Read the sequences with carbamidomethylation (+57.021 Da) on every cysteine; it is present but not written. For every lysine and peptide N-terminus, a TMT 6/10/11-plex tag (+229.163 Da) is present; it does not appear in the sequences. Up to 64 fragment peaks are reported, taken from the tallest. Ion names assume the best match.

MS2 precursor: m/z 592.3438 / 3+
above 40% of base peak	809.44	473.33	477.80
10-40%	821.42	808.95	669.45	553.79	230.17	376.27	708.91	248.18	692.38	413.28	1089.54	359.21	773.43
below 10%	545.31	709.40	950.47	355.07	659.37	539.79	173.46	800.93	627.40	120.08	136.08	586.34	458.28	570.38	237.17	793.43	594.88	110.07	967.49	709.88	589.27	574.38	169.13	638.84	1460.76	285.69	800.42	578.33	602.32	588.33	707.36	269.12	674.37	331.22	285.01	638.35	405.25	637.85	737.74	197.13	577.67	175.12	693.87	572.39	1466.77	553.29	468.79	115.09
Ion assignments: 376.27 (y1 +K), 473.33 (y2 +P), 237.17 (y2(2+)), 572.39 (y3 +V), 669.45 (y4 +P), 413.28 (y5(2+) +R), 477.80 (y6(2+) +E), 659.37 (y9(2+) +SFE), 708.91 (y10(2+) +V), 359.21 (b1 +E), 458.28 (b2 +V), 545.31 (b3 +S), 692.38 (b4 +F), 821.42 (b5 +E), 950.47 (b6 +E), 553.79 (b7(2+) +R), 468.79 (y6-H2O(2+)), 674.37 (b4-H2O), 1089.54 (b7-NH3), 331.22 (a1), 793.43 (a5), 586.34 (parent-H2O(3+)), 169.13 (int. PV-CO), 197.13 (int. PV), 120.08 (imm F), 230.17 (cleaved tag)
Match: EVSFEERPVPK
P(correct): 90%
Other possibilities: none
Formula: C75[13C]8H133N17[15N]2O23 | Error: +3.7 ppm | Intensity explained: 55% | Bond coverage: 10 of 10 | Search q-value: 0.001 | Protein: L-arabinitol 4-dehydrogenase (CTHT_0073860, G0SHY8) | Residues: 17-27 | Species: Chaetomium thermophilum | Termini: one end was not made by the enzyme | Order taken from the database: none

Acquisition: The sample was prepared from Thermochaetoides thermophila. Sample conditions: strain: CGMCC 3.17990; material: mycelium; medium: CCM medium; time: 3 days growth; temperature: 30, 50 and 55 °C mixed in one TMT set; fraction: 14. Protease used: trypsin. Acquisition: HCD on Q Exactive Plus.